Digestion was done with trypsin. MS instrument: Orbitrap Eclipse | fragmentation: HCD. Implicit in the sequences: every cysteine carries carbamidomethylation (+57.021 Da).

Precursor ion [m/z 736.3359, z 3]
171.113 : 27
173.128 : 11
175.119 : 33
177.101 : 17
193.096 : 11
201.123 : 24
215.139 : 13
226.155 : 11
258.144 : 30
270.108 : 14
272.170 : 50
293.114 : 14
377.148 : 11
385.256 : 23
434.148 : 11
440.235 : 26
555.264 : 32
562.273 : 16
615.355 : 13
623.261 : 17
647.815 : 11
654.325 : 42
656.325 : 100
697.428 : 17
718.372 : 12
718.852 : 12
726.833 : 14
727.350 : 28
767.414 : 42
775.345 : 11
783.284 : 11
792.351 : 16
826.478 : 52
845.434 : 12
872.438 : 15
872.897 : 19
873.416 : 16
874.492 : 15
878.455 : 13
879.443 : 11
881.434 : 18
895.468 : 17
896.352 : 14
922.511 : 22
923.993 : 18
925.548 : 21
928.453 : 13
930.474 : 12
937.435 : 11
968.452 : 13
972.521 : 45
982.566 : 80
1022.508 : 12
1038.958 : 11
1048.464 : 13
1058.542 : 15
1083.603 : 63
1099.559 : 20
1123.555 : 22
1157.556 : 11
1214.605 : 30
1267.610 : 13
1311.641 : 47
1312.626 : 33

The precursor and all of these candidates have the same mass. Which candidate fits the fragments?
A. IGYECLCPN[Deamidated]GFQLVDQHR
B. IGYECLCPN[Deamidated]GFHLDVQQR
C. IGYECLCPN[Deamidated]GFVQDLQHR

A, namely IGYECLCPN[Deamidated]GFQLVDQHR.

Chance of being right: 0.98
Ion assignments: 656.325 is y11^2; 1311.641 is y11; 654.325 is y5; 767.414 is y6; 175.119 is y1; 555.264 is y4; 1214.605 is y10; 171.113 is b2; 440.235 is y3; 1099.559 is y9; 872.897 is y14^2; 623.261 is b5; 895.468 is y7; 896.352 is b7; 270.108 is PN[Deamidated]G internal; 878.455 is y7-17; 1038.958 is y17-17^2; 937.435 is y15^2; 647.815 is y11-17^2